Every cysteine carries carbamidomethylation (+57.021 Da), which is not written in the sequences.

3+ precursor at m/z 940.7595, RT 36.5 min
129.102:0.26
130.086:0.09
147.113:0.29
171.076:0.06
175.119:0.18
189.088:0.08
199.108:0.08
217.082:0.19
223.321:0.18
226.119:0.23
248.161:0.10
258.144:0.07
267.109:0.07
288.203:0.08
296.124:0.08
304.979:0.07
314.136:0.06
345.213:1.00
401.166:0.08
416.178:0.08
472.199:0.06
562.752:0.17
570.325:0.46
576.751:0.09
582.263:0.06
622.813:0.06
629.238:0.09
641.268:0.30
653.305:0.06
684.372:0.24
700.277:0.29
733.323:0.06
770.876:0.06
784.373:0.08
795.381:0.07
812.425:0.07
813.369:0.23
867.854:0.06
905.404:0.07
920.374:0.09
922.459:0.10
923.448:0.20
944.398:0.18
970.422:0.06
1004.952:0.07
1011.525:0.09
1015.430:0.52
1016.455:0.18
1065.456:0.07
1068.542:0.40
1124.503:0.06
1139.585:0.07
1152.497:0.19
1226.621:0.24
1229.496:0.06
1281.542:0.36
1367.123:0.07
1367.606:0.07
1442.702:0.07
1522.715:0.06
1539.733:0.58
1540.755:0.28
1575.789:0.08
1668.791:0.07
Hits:
1. TDSGMHALMAHEPSESAGAQQNPQPTK (99%)
PTMs: none | Calculated monoisotopic mass: 2819.2603 Da | Error: -1.3 ppm | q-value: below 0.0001 | Source protein: Protein phosphatase Slingshot homolog 2 (Ssh2, Q5SW75) | Location: 1295-1321 | Protein's organism: Mus musculus
Matched peaks:
  147.113 y1
  248.161 y2
  345.213 y3
  570.325 y5
  684.372 y6
  812.425 y7
  1011.525 y9
  1068.542 y10
  1139.585 y11
  1226.621 y12
  1442.702 y14
  1539.733 y15
  1668.791 y16
  217.082 b2
  629.238 b6
  700.277 b7
  813.369 b8
  944.398 b9
  1015.430 b10
  1152.497 b11
  576.751 b11++
  1281.542 b12
  641.268 b12++
  733.323 b14++
  129.102 y1-H2O
  130.086 y1-NH3
  922.459 y8-H2O
  923.448 y8-NH3
  1522.715 y15-NH3
  867.854 b17-H2O++
  189.088 a2
  1124.503 a11
  199.108 int. PT
  226.119 int. PQ
  267.109 int. HE
  296.124 int. EPS-H2O
  314.136 int. EPS
  401.166 int. PSES

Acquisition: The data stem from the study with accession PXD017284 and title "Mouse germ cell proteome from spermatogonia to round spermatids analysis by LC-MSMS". Species sampled: Mus musculus. The sample: material: male germ cells; fraction: fraction 1. The digest was prepared with trypsin. Fragmentation: HCD; instrument: Q Exactive HF.